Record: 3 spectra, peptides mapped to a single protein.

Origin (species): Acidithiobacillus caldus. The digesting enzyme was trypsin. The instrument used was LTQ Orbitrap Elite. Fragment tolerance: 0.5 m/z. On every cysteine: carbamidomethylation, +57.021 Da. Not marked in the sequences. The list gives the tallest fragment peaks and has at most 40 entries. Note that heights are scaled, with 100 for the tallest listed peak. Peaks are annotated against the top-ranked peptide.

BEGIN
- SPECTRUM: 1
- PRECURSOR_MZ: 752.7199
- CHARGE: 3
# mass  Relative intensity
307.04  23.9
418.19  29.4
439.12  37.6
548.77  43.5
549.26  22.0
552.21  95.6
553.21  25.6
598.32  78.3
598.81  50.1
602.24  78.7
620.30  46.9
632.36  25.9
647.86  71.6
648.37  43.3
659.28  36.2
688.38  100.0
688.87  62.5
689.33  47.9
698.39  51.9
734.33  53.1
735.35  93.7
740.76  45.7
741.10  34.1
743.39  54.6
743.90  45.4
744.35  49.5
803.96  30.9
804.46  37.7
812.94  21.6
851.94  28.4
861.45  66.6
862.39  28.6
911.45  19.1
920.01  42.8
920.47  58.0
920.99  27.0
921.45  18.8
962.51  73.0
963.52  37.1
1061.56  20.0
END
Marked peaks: y4 418.19, b10^2 548.77, b11^2 598.32, y6 632.36, b12^2 or y19^3 647.86, b13^2 698.39, y8 804.46, b16^2 812.94, y17^2 851.94, y9 861.45, b18^2 920.01, y10 962.51, y11 1061.56
Peptide: VSETHTVRGEVVTGTAVDSSPK (prob. 99%)

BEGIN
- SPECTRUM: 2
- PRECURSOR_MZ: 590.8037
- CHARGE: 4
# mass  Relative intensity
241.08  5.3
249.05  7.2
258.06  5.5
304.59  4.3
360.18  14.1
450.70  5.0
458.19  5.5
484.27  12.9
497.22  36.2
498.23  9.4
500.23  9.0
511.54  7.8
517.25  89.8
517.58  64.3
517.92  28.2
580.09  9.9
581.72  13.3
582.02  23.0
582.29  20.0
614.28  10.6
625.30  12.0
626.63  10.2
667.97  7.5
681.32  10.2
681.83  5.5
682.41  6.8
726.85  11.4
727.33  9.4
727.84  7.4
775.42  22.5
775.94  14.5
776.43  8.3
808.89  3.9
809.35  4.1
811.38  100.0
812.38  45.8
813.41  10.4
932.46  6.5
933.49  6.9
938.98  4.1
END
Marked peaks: b2-NH3 241.08, y4^2 249.05, b2 258.06, y3 360.18, y8^2 450.70, b4 484.27, y4 497.22, y4 M+1 498.23, y9^2 500.23, y14^3 517.58, y11^2 614.28, y5 625.30, y17^3 626.63, b12^2 681.32, y13^2 726.85, y14^2 775.42, b15-H2O^2 808.89, b7 811.38, b7 M+1 812.38, y7 813.41, b17^2 932.46, y17^2 938.98
Peptide: TRPEPTEPPKVEVSSTQHGQR (prob. 99%)

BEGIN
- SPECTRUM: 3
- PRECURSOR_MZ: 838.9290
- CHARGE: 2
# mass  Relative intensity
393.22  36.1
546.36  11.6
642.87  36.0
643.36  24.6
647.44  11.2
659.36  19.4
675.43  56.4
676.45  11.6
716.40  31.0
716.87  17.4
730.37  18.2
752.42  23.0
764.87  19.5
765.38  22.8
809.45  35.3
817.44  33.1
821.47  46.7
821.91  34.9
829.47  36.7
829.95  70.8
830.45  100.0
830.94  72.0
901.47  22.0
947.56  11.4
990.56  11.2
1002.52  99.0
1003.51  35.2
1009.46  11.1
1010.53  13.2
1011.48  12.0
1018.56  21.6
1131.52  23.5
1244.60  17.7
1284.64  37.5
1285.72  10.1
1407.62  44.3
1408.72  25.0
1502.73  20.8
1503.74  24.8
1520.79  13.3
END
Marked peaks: y3 393.22, b4 546.36, b11^2 642.87, a5 647.44, y5 659.36, b5 675.43, b5 M+1 676.45, b12^2 716.40, y6 730.37, precursor-H2O^2 829.95, y8 901.47, b8 947.56, a9 990.56, y9 1002.52, y9 M+1 1003.51, b9 1018.56, y10 1131.52, y11 1244.60, b11 1284.64, b11 M+1 1285.72, y12 1407.62, y12 M+1 1408.72, b13 1502.73
Peptide: LRYLETGNAHEFAR (prob. 99%)

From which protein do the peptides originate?
Carboxysome shell protein (BAE27_10680, A0A1E7YL28).

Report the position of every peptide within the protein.
LRYLETGNAHEFAR (145-158), VSETHTVRGEVVTGTAVDSSPK (368-389), TRPEPTEPPKVEVSSTQHGQR (418-438).

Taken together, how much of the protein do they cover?
Residue count: 57 covered of 818 total (7%).